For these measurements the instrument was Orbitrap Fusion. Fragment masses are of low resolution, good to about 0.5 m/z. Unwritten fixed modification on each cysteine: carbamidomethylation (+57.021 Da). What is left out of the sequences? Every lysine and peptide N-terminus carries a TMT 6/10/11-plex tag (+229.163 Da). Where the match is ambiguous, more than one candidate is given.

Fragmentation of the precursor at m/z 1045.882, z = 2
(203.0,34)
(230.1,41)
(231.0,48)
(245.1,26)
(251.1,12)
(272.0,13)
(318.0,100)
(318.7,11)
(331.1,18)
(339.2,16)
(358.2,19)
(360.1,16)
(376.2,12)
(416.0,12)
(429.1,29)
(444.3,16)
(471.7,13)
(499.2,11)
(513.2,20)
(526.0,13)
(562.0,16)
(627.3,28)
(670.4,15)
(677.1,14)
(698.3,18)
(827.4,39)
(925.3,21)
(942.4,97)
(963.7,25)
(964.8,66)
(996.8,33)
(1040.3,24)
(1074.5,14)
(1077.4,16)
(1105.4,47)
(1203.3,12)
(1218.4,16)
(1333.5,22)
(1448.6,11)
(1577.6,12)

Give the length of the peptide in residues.
The peptide has 15 residues.

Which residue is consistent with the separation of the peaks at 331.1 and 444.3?
Peak-to-peak difference 113.2; matches leucine or isoleucine (L/I), residue mass 113.1.

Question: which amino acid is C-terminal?
Aspartate (D)

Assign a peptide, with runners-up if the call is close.
TLS(ph)NAEDYLDDEDS(ph)D
Certainty: 99%

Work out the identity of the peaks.
m/z 416.0: y3
m/z 331.1: b1
m/z 444.3: b2
m/z 925.3: b6
m/z 1040.3: b7
m/z 1203.3: b8
m/z 203.0: y2-H3PO4
m/z 318.0: y3-H3PO4
m/z 562.0: y5-H3PO4
m/z 677.1: y6-H3PO4
m/z 513.2: b3-H3PO4
m/z 627.3: b4-H3PO4
m/z 698.3: b5-H3PO4
m/z 827.4: b6-H3PO4
m/z 942.4: b7-H3PO4
m/z 1105.4: b8-H3PO4
m/z 1218.4: b9-H3PO4
m/z 1333.5: b10-H3PO4
m/z 1448.6: b11-H3PO4
m/z 1577.6: b12-H3PO4
m/z 996.8: precursor-H3PO4++

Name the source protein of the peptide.
Osteoclast-stimulating factor 1 (OSTF1, Q92882), residues 200 to 214.

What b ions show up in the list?
b1, b2, b6, b7 and b8.

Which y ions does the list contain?
y3.

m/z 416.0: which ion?
The annotation at m/z 416.0 is y3, which stands for the last 3 residues (DSD), charge 1+.